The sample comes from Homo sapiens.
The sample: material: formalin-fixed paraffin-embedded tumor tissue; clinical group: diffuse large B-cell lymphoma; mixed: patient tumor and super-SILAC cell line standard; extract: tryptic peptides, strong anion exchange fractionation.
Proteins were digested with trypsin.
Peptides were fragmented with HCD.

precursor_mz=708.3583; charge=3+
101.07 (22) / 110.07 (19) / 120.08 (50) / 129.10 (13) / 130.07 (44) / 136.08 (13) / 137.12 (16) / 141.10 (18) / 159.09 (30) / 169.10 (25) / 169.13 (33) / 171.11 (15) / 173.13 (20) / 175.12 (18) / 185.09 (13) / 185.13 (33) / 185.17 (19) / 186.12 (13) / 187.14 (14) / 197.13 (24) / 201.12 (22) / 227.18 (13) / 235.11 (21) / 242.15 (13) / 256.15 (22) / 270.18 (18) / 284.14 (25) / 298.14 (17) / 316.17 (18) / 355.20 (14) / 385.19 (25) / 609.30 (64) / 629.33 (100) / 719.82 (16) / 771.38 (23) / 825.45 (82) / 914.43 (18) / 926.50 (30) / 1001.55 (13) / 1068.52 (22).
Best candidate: APSVASSWQPWTPVPQAGEK (fairly high)
Mods: none; Elemental formula: C97H143N25O29; Monoisotopic mass: 2122.0484 Da; Precursor mass error: +2.2 ppm; Intensity explained: 37%; Backbone bonds with an ion: 6 of 19; Protein: Pleckstrin homology domain-containing family A member 2 (PLEKHA2, Q9HB19); Residues the ladder does not order: A1-P2, S3-V4, A5-Q9, P10-W11, P13-V14, P15-K20
Fragment ions: imm Q = 101.07, y_1-18 = 129.10, a_2 = 141.10, imm W = 159.09, b_2 = 169.10, b_4 = 355.20, internal PWT = 385.19, y_6 = 629.33, y_8 = 825.45, b_9 = 914.43, y_9 = 926.50